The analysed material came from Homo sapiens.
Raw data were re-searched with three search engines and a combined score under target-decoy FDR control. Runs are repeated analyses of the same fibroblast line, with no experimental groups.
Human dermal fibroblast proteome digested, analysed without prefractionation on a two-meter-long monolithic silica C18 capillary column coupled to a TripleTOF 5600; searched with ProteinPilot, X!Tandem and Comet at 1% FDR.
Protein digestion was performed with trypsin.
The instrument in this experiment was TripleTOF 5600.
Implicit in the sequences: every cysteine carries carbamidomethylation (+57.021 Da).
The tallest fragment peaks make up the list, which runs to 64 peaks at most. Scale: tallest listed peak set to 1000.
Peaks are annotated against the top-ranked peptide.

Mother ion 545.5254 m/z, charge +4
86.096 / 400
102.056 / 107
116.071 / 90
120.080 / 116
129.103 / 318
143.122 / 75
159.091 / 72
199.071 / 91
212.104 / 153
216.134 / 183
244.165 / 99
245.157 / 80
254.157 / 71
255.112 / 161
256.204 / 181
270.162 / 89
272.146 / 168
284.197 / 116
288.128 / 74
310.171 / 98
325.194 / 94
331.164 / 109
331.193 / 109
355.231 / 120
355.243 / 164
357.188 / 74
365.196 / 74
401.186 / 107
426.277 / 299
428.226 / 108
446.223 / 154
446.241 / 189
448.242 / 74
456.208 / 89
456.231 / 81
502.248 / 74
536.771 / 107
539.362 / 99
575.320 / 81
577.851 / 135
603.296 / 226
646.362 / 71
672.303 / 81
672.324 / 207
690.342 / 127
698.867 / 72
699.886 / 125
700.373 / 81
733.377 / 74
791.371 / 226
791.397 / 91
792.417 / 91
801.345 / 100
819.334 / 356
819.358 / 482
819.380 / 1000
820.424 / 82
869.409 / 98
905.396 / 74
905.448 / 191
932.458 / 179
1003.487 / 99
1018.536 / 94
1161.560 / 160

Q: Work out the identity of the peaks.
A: y1 +P (116.07); y2 +K (244.17); y3 +S (331.19); y4 +D (446.22); y7 +STV (733.38); b5 (603.30); b7 +SE (819.36); b8 +I (932.46); b9 +A (1003.49); b9++ (502.25); b11 +SA (1161.56); y11-NH3++ (536.77); b2-NH3 (255.11); b6-H2O (672.30); b7-H2O (801.35); b7-H2O++ (401.19); a7 (791.37); DSK internal (331.16); L/I immonium (86.10); E immonium (102.06); F immonium (120.08)

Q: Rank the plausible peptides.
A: DRPSFSEIASALGDSTVDSKP
Confidence: 99%
Other possibilities: n/a

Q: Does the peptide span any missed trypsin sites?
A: None were missed.

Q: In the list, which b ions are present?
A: b5, b7, b8, b9 and b11.